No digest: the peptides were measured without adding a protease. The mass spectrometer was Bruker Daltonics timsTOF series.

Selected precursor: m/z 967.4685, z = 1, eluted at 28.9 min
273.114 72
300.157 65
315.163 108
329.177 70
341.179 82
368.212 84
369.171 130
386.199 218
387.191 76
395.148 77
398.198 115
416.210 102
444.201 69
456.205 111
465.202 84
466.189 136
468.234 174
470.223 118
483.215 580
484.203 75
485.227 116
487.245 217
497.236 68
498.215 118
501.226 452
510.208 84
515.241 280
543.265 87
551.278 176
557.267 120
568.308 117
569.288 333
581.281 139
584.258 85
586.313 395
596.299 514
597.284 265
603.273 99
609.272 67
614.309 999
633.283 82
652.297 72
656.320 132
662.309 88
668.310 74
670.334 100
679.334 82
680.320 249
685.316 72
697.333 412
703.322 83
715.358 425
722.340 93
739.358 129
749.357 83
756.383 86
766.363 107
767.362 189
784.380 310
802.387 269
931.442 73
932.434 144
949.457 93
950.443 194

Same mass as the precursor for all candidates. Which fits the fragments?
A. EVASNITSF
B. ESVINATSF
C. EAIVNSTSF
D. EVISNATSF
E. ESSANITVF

The peptide is EVASNITSF (A). Counting the matched b and y ions gives 9 for A, 4 for B, 3 for C, 5 for D and 2 for E.

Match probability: 99%
Peak assignments: 273.114 is internal-ASN, 300.157 is b3, 315.163 is internal-SNI, 329.177 is internal-NIT, 369.171 is b4-H2O, 386.199 is internal-ASNI, 387.191 is b4, 416.210 is internal-SNIT, 483.215 is b5-H2O, 484.203 is b5-NH3, 501.226 is b5, 581.281 is y5, 586.313 is a6, 596.299 is b6-H2O, 597.284 is b6-NH3, 614.309 is b6, 668.310 is y6, 697.333 is b7-H2O, 715.358 is b7, 722.340 is y7-NH3, 739.358 is y7, 784.380 is b8-H2O, 802.387 is b8, 949.457 is prec-H2O, 950.443 is prec-NH3